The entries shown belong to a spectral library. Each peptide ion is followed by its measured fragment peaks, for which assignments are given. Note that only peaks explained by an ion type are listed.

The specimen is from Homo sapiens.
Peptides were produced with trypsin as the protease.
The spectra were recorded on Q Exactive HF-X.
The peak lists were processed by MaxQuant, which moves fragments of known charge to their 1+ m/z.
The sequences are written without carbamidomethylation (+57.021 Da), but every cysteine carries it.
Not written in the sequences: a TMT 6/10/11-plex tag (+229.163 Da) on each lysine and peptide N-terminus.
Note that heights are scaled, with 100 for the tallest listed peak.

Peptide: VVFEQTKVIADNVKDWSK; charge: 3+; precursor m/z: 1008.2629
3022.785   100 precursor+, 2694.550   9 y17+, 2595.480   7 y16+, 2374.402   17 b15+, 2319.375   4 y14+
1803.045   5 b12+, 1733.003   4 y11+, 1689.004   15 b11+, 1633.936   5 y10+, 1520.851   6 y9+
1502.939   8 b9+, 1449.814   4 y8+, 1389.854   12 b8+, 1334.786   23 y7+, 1290.786   12 b7+
1121.675   7 y5+, 832.479   4 b5+, 764.416   7 y4+, 704.420   7 b4+, 649.389   23 y3+
575.377   6 b3+, 463.309   8 y2+, 428.308   15 b2+, 376.277   10 y1+, 329.240   25 b1+
301.244   14 a1+, 230.171   58 whole tag
Match probability: 0.99

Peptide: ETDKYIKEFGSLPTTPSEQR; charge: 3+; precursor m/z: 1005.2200
3013.654   100 precursor+, 2655.448   4 y19+, 2439.371   14 y17+, 2099.205   12 b12+, 2071.210   8 a12+
1986.121   14 b11+, 1968.112   5 b11-H2O+, 1958.127   7 a11+, 1899.089   6 b10+, 1842.067   5 b9+
1814.075   4 a9+, 1805.962   5 y14+, 1694.998   11 b8+, 1667.005   4 a8+, 1565.955   7 b7+
1448.704   3 y13+, 1319.661   6 y12+, 1208.697   4 b6+, 1172.593   6 y11+, 1095.611   5 b5+
1067.616   3 a5+, 915.455   20 y8+, 616.306   10 y5+, 599.280   5 y5-NH3+, 575.289   13 b3+
359.214   5 b1+, 303.178   22 y2+, 230.171   25 whole tag, 175.119   12 y1+
Match probability: 0.99

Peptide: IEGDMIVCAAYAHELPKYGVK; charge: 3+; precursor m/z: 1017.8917
1763.027   8 y11+, 1528.929   31 y9+, 1452.707   13 b11+, 1391.867   25 y8+, 1289.644   23 b10+
1262.826   36 y7+, 1218.608   22 b9+, 1149.742   100 y6+, 1147.572   18 b8+, 1052.689   7 y5+
987.540   48 b7+, 888.471   53 b6+, 775.387   40 b5+, 695.431   10 y4+, 644.348   39 b4+
532.367   18 y3+, 472.298   17 b2+, 376.276   24 y1+, 343.255   20 b1+, 338.147   7 AHE internal
315.260   17 a1+, 303.113   10 CAA internal, 267.109   10 HE internal, 230.171   70 whole tag, 136.076   16 Imm-Y
133.043   10 Imm-C(cam), 110.071   44 Imm-H
Match probability: 0.99

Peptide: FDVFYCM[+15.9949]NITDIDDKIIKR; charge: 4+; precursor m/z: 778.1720
1675.023   20 y10+, 1458.947   13 y8+, 1230.834   13 y6+, 1115.807   16 y5+, 901.469   13 b5+
738.405   29 b4+, 591.336   20 b3+, 588.321   54 DDK internal, 492.267   16 b2+, 230.171   47 whole tag
175.120   33 y1+, 136.076   100 Imm-Y, 133.043   12 Imm-C(cam), 120.081   49 Imm-F, 104.053   10 Imm-M
Match probability: 0.99

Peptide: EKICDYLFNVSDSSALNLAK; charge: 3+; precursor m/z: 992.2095
1943.006   6 b12+, 1740.946   11 b10+, 1641.876   52 b9+, 1613.881   6 a9+, 1527.834   31 b8+
1499.839   8 a8+, 1380.765   63 b7+, 1352.770   18 a7+, 1267.680   64 b6+, 1239.684   12 a6+
1234.687   11 y10+, 1147.657   4 y9+, 1104.616   100 b5+, 1032.630   11 y8+, 989.589   4 b4+
945.597   5 y7+, 858.565   7 y6+, 829.557   4 b3+, 787.527   10 y5+, 674.442   21 y4+
560.399   15 y3+, 447.314   31 y2+, 376.277   32 y1+, 262.120   6 FN internal, 230.171   48 whole tag
136.076   5 Imm-Y, 120.081   14 Imm-F
Match probability: 0.99